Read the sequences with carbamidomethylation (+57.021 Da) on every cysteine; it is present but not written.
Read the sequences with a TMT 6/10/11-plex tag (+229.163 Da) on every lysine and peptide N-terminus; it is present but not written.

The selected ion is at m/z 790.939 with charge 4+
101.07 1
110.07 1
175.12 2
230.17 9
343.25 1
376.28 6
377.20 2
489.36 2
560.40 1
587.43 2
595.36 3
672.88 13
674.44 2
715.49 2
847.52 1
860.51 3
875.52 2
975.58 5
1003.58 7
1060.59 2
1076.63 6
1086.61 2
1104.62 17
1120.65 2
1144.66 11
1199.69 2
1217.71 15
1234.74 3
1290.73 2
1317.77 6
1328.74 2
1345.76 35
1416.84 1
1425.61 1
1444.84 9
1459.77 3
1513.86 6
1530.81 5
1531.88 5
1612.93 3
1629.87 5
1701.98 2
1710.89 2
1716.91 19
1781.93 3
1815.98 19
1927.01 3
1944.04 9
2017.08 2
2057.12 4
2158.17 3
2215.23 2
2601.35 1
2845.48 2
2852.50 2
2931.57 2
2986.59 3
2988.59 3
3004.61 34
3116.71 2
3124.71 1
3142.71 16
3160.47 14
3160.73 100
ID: KQCQTLQVSVADAEQRGENALK
P(correct): 0.99
Mods: only the fixed ones
Share of listed intensity explained: 77%
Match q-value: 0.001
Observed mass: 3159.727 Da
Residues whose order the peaks leave open: A13-E14, Q15-R16, G17-E18
Peaks accounted for:
3160.73: p
1345.76: b7
1716.91: y14
1815.98: y15
1104.62: b5
1217.71: b6
672.88: y10(2+)
1144.66: y8
1444.84: b8
230.17: intact tag
1944.04: y16
1003.58: b4
1076.63: a5
376.28: y1
1513.86: b9-18
1317.77: a7
1530.81: y12
975.58: a4
1629.87: y13
1531.88: b9
2057.12: y17
1612.93: b10-18
1927.01: y16-17
860.51: y6
1459.77: y11
2158.17: y18
1086.61: b5-18
674.44: y4
2017.08: b14
875.52: b3
489.36: y2
1199.69: b6-18
1701.98: b11
715.49: b2
1328.74: b7-17
587.43: b1
101.07: imm(Q)
847.52: a3
560.40: y3
1416.84: a8
2601.35: b19

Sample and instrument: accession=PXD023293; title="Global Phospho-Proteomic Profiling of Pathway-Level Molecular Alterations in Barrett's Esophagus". The specimen is from Homo sapiens. Cleavage enzyme: trypsin. The measurements were made on Q Exactive HF-X. Where isotope peaks gave a fragment's charge, it was converted to its singly charged m/z.